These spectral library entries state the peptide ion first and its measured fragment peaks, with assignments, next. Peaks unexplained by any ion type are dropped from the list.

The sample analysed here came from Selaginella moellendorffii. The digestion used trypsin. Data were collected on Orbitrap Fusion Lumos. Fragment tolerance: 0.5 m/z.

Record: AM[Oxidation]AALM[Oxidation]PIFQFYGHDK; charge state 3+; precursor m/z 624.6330
601.30[95] <y5-H2O or y15+++> / 756.68[202] <y12++> / 792.30[245] <y13++> / 827.80[1000] <y14++> / 894.58[28] <y7> / 1041.68[58] <y8> / 1042.70[38] <y8 isotope>
Estimated confidence: 99%